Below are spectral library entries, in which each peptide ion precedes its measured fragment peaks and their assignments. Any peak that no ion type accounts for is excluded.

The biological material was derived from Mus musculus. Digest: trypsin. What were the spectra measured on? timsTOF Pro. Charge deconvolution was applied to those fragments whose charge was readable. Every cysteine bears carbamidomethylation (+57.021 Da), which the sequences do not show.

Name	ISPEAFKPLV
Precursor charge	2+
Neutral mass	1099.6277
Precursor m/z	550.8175
m/z (Th),Abund,Annotation
231.167,4,y2
298.138,9,internal PEA
314.133,6,internal SPE
328.223,9,y3
445.209,7,internal PEAF
456.313,6,y4
573.302,21,internal PEAFK
603.388,6,y5
670.351,5,internal PEAFKP
674.421,37,y6
803.467,39,y7
870.474,4,b8
900.516,100,y8
Probability correct: 99%

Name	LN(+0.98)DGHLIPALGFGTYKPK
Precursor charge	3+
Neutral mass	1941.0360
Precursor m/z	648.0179
m/z (Th),Abund,Annotation
282.181,4,internal IPA
292.167,4,internal YK
338.193,4,y6-H2O 2+
372.256,4,y3
389.220,3,internal YKP
425.145,4,internal N(+0.98)DGH
510.230,16,a5
520.216,3,b5-H2O
535.320,9,y4
538.225,37,b5
623.316,26,a6
636.371,8,y5
651.309,76,b6
675.379,11,y6-H2O
693.392,60,y6
736.401,9,a7
747.374,6,b7-NH3
764.392,100,b7
840.458,10,y7
861.438,6,b8
897.484,59,y8
904.490,8,a9
932.484,39,b9
1010.565,12,y9
1045.568,5,b10
1081.605,5,y10
1102.594,18,b11
1178.661,10,y11
Probability correct: 95%